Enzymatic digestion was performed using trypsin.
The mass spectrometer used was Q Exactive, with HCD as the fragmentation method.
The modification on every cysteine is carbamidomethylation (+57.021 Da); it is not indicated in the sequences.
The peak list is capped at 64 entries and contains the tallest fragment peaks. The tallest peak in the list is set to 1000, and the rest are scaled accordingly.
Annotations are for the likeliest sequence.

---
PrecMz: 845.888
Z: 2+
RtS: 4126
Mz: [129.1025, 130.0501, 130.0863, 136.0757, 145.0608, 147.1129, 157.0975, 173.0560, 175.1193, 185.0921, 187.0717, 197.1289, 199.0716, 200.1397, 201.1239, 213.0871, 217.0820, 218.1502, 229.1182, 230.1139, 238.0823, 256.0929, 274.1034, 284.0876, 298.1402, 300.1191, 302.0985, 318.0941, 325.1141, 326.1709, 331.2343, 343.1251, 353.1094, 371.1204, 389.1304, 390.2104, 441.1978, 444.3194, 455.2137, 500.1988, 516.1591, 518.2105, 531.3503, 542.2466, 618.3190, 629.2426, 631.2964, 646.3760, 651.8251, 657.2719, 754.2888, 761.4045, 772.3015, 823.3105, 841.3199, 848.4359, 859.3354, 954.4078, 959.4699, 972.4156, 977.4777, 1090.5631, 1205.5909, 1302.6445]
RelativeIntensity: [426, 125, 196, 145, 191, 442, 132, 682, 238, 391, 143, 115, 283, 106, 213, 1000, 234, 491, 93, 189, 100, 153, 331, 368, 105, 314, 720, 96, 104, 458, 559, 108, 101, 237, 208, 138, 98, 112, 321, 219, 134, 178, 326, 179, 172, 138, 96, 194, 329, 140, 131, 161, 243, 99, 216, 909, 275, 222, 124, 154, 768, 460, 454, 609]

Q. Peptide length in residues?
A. Its length is 16 residues.

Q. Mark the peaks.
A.
129.1025 y1-H2O
130.0863 y1-NH3
147.1129 y1
187.0717 b2
200.1397 y2-H2O
201.1239 y2-NH3
218.1502 y2
256.0929 internal GES-H2O
274.1034 internal GES
300.1191 internal SDP
318.0941 internal DSD
326.1709 internal DPL
331.2343 y3
389.1304 internal GESD
441.1978 internal DPLD
444.3194 y4
531.3503 y5
646.3760 y6
761.4045 y7
848.4359 y8

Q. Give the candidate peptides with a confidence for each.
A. EGESDPLDSDDSIIAK (good, 95%); else EGSEDPLDSDDSIIAK (speculative, 5%)
These differ by one swap of neighbours.

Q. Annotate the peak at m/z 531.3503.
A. The peak at m/z 531.3503 is the ion y5, which here means the last 5 residues (SIIAK), charge 1+.

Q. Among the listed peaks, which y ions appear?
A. y1, y2, y3, y4, y5, y6, y7 and y8.

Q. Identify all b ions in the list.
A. b2.